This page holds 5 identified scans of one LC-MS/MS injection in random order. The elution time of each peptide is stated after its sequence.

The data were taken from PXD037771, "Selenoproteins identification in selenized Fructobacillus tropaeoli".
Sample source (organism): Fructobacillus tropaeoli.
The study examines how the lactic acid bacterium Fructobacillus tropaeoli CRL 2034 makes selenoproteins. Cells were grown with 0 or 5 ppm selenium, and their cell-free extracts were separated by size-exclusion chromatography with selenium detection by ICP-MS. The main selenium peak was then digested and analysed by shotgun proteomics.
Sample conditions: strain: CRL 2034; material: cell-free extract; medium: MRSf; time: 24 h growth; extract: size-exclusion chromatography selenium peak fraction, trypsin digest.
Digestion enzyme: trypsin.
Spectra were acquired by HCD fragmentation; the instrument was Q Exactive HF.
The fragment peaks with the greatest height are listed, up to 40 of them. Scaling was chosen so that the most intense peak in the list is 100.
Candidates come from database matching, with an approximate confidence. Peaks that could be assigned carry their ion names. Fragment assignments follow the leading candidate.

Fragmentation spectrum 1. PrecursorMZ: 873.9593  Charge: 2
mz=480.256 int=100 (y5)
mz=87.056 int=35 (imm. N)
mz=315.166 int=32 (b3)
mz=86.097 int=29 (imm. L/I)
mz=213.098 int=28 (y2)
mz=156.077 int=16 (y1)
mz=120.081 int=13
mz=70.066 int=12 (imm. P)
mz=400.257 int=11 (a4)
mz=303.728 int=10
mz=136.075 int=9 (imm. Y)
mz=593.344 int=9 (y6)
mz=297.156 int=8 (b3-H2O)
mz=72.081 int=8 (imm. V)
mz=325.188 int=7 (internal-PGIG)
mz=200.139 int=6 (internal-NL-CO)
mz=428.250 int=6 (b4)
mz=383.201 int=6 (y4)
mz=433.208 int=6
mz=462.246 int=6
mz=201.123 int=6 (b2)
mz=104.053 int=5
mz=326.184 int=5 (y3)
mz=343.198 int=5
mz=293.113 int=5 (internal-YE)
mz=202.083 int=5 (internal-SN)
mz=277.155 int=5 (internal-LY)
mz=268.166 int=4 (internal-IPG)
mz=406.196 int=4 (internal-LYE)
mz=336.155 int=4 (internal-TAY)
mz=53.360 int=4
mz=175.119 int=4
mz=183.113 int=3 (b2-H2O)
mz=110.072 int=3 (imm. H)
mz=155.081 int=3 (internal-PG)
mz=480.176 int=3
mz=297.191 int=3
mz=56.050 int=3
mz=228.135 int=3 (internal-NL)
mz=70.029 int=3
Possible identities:
1. LSNLYEVTAYIPGIGH, near certain
Recorded at 67.2 min

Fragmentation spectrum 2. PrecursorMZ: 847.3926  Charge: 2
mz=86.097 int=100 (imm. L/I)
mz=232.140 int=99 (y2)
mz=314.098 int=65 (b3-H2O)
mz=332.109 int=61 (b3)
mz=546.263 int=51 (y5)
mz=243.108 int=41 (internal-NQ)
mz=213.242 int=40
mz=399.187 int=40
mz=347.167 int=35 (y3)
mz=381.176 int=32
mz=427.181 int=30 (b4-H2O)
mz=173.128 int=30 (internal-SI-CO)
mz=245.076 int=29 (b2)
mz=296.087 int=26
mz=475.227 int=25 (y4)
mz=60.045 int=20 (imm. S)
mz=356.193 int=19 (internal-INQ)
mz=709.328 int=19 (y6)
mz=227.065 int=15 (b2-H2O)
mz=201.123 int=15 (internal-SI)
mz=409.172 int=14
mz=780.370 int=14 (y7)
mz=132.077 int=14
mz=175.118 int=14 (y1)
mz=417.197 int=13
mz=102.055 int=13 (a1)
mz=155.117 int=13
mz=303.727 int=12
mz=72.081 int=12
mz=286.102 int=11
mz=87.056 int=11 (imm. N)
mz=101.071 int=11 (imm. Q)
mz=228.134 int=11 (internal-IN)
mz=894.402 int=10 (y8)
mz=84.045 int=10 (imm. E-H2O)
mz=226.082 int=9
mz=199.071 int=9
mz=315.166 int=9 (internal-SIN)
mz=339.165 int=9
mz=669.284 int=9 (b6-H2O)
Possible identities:
1. EDSINQLNAYAQN[Deamidated]GR, near certain
Recorded at 41.5 min

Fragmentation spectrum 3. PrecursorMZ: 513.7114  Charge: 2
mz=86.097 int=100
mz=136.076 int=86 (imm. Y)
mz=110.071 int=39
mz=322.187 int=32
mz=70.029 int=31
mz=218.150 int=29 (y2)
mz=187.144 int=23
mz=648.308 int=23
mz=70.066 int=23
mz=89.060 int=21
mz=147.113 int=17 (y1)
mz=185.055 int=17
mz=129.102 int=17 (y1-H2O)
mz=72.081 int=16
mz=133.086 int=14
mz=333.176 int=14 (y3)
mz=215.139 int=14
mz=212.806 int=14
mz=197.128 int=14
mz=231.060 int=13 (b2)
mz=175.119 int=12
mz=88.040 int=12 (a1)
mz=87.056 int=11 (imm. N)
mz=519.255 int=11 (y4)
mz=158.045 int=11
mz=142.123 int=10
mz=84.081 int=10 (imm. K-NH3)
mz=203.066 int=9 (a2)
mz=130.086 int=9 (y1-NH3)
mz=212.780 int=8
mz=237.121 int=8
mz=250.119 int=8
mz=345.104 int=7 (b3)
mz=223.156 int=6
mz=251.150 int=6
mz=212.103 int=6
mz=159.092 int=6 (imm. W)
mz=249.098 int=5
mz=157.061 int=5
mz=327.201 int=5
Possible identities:
1. N[Deamidated]DNYWDAK, very likely
Recorded at 39.0 min

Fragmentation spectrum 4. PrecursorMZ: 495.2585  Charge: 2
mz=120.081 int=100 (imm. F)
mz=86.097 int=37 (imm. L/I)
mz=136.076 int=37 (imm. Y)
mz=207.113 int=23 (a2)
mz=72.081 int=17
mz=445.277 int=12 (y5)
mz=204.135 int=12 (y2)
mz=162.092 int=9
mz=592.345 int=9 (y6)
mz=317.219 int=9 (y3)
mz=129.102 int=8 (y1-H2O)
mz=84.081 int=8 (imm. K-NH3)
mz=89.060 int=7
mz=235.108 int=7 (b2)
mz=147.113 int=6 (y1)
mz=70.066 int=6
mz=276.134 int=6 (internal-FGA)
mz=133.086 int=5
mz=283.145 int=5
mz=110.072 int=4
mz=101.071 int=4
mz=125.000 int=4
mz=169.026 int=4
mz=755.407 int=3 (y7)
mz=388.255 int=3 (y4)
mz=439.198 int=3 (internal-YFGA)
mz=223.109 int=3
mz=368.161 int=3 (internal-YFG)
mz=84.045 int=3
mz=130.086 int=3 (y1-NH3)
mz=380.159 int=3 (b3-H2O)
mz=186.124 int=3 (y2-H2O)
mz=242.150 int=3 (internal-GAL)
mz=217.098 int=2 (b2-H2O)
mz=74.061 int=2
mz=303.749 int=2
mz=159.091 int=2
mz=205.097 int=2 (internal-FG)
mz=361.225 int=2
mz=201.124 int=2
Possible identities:
1. FSYFGALGK, near certain
Recorded at 52.0 min

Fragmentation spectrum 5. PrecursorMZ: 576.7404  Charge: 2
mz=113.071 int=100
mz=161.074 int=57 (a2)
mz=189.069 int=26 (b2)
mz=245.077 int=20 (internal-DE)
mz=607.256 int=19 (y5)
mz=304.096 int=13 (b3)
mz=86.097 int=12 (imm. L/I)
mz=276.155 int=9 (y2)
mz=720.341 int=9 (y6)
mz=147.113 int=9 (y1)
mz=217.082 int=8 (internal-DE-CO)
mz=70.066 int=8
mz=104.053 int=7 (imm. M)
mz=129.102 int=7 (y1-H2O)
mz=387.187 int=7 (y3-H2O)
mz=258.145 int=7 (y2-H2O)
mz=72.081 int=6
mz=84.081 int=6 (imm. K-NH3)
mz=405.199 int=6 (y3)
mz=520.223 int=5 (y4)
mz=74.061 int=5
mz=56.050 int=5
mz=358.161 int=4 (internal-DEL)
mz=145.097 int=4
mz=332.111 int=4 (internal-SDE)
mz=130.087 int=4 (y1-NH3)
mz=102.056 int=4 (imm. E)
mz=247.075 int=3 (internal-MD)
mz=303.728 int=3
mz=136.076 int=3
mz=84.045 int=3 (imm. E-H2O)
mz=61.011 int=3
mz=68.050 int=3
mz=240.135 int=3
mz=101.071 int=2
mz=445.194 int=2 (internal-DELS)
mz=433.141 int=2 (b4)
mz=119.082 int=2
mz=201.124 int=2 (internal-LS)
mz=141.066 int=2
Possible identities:
1. GMDELSDEEK, near certain
Recorded at 30.5 min